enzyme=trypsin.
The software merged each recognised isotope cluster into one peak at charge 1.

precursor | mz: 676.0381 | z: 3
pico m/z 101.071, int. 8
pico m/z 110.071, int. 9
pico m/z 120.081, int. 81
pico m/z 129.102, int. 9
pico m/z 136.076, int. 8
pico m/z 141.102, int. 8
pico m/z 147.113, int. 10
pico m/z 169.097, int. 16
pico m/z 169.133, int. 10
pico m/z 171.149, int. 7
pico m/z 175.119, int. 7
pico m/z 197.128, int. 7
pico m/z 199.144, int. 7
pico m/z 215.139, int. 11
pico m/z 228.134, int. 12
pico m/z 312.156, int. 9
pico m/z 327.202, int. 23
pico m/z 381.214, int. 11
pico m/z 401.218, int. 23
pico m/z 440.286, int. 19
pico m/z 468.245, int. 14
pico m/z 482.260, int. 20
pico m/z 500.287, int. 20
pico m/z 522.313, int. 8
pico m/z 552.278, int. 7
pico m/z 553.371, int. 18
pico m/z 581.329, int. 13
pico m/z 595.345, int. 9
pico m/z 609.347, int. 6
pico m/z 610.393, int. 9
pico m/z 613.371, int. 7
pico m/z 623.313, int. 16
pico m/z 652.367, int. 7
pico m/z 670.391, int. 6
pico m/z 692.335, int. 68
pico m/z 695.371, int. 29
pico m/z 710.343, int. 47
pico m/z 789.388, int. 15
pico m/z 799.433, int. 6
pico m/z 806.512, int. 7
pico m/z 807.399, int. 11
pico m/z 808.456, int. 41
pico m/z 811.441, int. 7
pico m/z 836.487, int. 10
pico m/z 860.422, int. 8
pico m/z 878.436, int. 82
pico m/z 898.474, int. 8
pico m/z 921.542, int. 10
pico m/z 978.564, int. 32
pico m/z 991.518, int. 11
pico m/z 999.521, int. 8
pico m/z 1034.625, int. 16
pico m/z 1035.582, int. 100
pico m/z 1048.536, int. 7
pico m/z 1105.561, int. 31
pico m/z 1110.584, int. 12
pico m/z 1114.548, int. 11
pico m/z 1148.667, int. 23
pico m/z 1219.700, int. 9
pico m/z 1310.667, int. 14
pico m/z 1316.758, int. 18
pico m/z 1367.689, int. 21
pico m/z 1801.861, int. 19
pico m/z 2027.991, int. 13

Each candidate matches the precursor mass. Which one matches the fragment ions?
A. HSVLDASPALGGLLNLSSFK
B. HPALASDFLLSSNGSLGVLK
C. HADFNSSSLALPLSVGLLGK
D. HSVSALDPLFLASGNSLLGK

Candidate A: HSVLDASPALGGLLNLSSFK.

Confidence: almost certain
Peak assignments:
| m/z | ion |
|---|---|
| 147.113 | y1 +K |
| 381.214 | y3 +SF |
| 468.245 | y4 +S |
| 581.329 | y5 +L |
| 695.371 | y6 +N |
| 808.456 | y7 +L |
| 921.542 | y8 +L |
| 978.564 | y9 +G |
| 1035.582 | y10 +G |
| 1148.667 | y11 +L |
| 1219.700 | y12 +A |
| 1316.758 | y13 +P |
| 552.278 | b5 |
| 623.313 | b6 +A |
| 710.343 | b7 +S |
| 807.399 | b8 +P |
| 878.436 | b9 +A |
| 991.518 | b10 +L |
| 1048.536 | b11 +G |
| 1105.561 | b12 +G |
| 129.102 | y1-H2O |
| 692.335 | b7-H2O |
| 789.388 | b8-H2O |
| 860.422 | b9-H2O |
| 141.102 | int(PA-CO) |
| 169.097 | int(PA) |
| 228.134 | int(LN) |
| 110.071 | H immonium |
| 120.081 | F immonium |